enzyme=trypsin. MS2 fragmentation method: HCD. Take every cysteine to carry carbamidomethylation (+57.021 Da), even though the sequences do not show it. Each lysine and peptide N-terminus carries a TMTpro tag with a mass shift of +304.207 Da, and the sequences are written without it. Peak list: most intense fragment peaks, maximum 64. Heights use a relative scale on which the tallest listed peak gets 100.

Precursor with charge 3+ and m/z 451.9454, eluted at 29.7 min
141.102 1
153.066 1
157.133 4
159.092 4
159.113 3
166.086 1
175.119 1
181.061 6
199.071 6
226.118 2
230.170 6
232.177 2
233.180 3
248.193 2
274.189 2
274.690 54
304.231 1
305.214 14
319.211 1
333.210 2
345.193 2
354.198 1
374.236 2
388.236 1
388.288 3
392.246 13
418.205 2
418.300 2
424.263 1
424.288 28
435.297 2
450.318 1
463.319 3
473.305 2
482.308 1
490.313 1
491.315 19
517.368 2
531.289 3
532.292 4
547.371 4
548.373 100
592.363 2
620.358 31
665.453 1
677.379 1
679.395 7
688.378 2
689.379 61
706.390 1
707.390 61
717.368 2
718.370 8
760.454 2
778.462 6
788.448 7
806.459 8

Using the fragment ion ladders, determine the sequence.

Charge 3+ and m/z 451.9454 put the neutral mass of the precursor at 1352.814 Da.

b series, N-terminal end first, starting from the mass of a proton (1.007):
b1 392.246: +391.239 = S with the terminal +304.21
b2 491.315: +99.069 = V
b3 620.358: +129.043 = E
b4 707.390: +87.032 = S
b5 806.459: +99.069 = V
From the final b ion to the whole peptide (MH+ minus water): 529.35 = a gap that may be K(+304.21) + P (this step gives no order)

Together the steps give SVESV[529.35], with each open stretch written as its mass.

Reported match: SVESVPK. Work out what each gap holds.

PK(tmtpro) weighs 529.355, for the gap of 529.35.
Calculated mass 1352.816 Da; observed 1352.814 Da.

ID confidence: highly likely
Peak assignments: 548.373 y2, 274.690 y2²⁺, 392.246 b1, 491.315 b2, 620.358 b3, 707.390 b4, 806.459 b5, 473.305 b2-H2O, 689.379 b4-H2O, 788.448 b5-H2O, 463.319 a2, 592.363 a3, 679.395 a4, 778.462 a5, 305.214 cleaved tag